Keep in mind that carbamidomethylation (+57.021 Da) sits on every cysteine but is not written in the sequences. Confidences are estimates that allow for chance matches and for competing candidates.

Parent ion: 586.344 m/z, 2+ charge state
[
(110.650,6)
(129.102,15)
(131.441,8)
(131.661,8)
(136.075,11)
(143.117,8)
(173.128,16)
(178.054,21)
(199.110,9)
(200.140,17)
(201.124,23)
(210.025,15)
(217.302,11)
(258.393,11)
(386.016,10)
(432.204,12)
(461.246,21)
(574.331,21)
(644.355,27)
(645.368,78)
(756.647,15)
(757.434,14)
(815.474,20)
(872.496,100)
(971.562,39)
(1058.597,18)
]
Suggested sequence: ISVGGIAITGAGR (very high, 99%)
Formula: C50H90N16O16
Explained intensity: 61%
Backbone bonds with an ion: 7 of 12
From protein: Protein mono-ADP-ribosyltransferase PARP9 (Parp9, Q8CAS9)
Position in protein: 177-189
Species: Mus musculus
Neutral mass: 1170.673 Da
Peak annotations: 173.128 a2, 201.124 b2, 461.246 y5, 574.331 y6, 645.368 y7, 815.474 y9, 872.496 y10, 971.562 y11, 1058.597 y12

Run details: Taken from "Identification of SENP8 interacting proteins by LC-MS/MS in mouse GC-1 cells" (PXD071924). Sample origin: Mus musculus. Anti-Flag immunoprecipitation from transfected GC-1 cell lysates, SDS-PAGE, in-gel reduction, alkylation and tryptic digestion, C18 StageTip cleanup; nanoLC (Easy-nLC 1200) on Orbitrap Fusion Lumos, data-dependent HCD, label-free quantification. Peptides were generated by digestion with trypsin. The mass spectrometer was Orbitrap Fusion Lumos. The software merged each recognised isotope cluster into one peak at charge 1.